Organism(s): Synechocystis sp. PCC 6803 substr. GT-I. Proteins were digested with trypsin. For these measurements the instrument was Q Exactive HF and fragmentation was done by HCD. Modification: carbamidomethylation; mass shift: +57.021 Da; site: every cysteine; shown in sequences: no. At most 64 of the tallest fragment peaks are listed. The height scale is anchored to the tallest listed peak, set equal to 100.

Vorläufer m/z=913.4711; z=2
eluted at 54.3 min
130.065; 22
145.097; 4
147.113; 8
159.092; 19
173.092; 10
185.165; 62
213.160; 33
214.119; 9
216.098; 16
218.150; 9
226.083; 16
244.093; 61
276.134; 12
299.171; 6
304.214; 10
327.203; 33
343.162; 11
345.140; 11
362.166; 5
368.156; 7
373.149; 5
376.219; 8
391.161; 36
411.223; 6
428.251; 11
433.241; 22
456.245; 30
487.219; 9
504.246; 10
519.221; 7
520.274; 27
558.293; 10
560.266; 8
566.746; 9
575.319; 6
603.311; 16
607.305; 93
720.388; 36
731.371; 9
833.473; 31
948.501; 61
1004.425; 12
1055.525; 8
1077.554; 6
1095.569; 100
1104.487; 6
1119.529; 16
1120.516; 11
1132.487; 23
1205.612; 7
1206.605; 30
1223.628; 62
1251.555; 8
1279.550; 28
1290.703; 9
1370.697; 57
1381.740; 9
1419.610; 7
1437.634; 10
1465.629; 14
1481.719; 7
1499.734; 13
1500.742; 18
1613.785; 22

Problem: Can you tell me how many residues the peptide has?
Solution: Residue count: 17.

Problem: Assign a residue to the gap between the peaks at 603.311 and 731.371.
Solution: The residue matching the gap of 128.060 is glutamine (Q), residue mass 128.059.

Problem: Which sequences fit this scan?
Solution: LVNEFQFDLISSGGTAK [99%]

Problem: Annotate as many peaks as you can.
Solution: 147.11 y1, 218.15 y2, 376.22 y4, 433.24 y5, 520.27 y6, 607.31 y7, 720.39 y8, 833.47 y9, 948.50 y10, 1095.57 y11, 1223.63 y12, 1370.70 y13, 1499.73 y14, 1613.79 y15, 213.16 b2, 327.20 b3, 456.25 b4, 603.31 b5, 731.37 b6, 1077.55 y11-18, 1205.61 y12-18, 1206.61 y12-17, 1481.72 y14-18, 185.17 a2, 428.25 a4, 575.32 a5, 145.10 internal-TA-28, 173.09 internal-TA, 214.12 internal-VN, 216.10 internal-GGT, 226.08 internal-NE-18, 244.09 internal-NE, 276.13 internal-FQ, 343.16 internal-VNE, 373.15 internal-NEF-18, 391.16 internal-NEF, 504.25 internal-QFDL, 519.22 internal-NEFQ, 1500.74 y14 iso1

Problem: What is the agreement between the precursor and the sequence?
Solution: From the calculated m/z, 913.4702, an error of +1.0 ppm follows.

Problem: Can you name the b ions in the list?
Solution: b2, b3, b4, b5 and b6.

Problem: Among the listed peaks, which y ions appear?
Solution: y1, y2, y4, y5, y6, y7, y8, y9, y10, y11, y12, y13, y14 and y15.